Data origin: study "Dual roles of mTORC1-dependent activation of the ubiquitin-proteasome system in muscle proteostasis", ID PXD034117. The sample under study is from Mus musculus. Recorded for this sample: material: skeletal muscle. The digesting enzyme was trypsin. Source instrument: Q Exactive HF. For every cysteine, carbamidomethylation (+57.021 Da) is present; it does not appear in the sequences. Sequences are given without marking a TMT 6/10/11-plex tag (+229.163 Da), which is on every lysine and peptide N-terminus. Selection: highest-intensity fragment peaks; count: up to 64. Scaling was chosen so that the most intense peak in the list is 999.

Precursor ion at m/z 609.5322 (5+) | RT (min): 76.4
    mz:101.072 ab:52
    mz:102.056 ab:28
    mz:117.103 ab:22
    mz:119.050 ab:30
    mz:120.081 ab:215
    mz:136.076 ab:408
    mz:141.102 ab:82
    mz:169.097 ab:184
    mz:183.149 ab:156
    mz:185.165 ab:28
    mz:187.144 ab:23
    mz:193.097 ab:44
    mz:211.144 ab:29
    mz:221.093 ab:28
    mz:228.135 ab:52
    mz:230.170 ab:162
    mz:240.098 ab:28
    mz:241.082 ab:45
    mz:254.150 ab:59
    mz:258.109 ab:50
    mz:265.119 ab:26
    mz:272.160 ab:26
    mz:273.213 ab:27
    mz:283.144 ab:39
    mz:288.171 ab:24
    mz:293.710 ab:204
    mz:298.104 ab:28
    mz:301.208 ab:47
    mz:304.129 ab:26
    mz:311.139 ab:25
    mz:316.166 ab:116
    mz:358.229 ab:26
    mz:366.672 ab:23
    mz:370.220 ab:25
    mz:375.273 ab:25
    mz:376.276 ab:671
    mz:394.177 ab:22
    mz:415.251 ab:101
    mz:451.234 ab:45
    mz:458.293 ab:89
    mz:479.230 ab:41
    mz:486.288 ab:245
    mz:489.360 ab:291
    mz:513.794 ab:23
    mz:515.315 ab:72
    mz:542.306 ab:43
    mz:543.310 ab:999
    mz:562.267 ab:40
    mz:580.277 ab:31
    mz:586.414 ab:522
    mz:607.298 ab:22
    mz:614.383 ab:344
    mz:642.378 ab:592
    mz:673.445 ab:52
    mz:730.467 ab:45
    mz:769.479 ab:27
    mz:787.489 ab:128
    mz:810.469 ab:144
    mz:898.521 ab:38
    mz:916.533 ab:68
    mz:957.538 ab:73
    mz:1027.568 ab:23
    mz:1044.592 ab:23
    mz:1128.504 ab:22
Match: AGGAGVPAFYTSTGYGTLVQEGGSPIK
Confidence in the match: 99%
Modifications: only the fixed ones; Calculated mass: 3042.6068 Da; Explained intensity: 93%; Protein: Succinyl-CoA:3-ketoacid coenzyme A transferase 1, mitochondrial (Oxct1, Q9D0K2); Location: 147-173; Species: Mus musculus; Neutral mass: 3042.625 Da
Interpreted peaks: b5 at 543.310, y1 at 376.276, b6 at 642.378, y3 at 586.414, imm. Y at 136.076, a6 at 614.383, y2 at 489.360, b4 at 486.288, imm. F at 120.081, y3 2+ at 293.710, internal-PA at 169.097, cleaved tag at 230.170, internal-PI-CO at 183.149, b8 at 810.469, y6 at 787.489, internal-PAF at 316.166, b3 at 415.251, a4 at 458.293, internal-PA-CO at 141.102, b9 at 957.538, a5 at 515.315, y7 at 916.533, internal-GVP at 254.150, internal-VQ at 228.135, y4 at 673.445, imm. Q at 101.072, internal-QE at 258.109, b1 at 301.208, y5 at 730.467, internal-GY-CO at 193.097, internal-PAFY at 479.230, internal-FY-CO at 283.144, y7-H2O at 898.521, internal-PAFYT at 580.277, internal-PI at 211.144, internal-GY at 221.093, internal-QE-H2O at 240.098, imm. E at 102.056, y6-H2O at 769.479, a1 at 273.213, b2 at 358.229, internal-YT at 265.119, internal-GTL at 272.160, internal-FY at 311.139, y8-NH3 at 1027.568, y8 at 1044.592, y8-H2O 2+ at 513.794